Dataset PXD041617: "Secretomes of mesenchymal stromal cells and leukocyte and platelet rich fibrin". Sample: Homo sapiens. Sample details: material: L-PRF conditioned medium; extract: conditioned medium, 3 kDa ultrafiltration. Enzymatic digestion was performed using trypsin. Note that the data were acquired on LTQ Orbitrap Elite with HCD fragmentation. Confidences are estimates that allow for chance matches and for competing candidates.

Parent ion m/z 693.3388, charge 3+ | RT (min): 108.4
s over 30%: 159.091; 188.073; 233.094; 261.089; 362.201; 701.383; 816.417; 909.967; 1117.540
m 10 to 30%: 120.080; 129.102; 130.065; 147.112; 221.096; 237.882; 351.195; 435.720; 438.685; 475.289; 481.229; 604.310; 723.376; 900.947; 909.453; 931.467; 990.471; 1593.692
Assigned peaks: y1 = 147.112, y3 = 362.201, y4 = 475.289, y6 = 701.383, y6++ = 351.195, y7 = 816.417, y9 = 990.471, y13++ = 723.376, y15++ = 909.453, b2 = 261.089, y1-H2O = 129.102, y15-NH3++ = 900.947, a2 = 233.094, W immonium = 159.091
Call: MEWWSRLVSSDPEINTK, probability 99%
PTMs: none
Monoisotopic mass: 2076.9939 Da
Precursor error: +0.3 ppm
Bond coverage: 8 of 16
Protein: Nuclear migration protein nudC (NUDC, Q9Y266)
Order taken from the database: M1-E2, S5-V8, P12-E13, N15-T16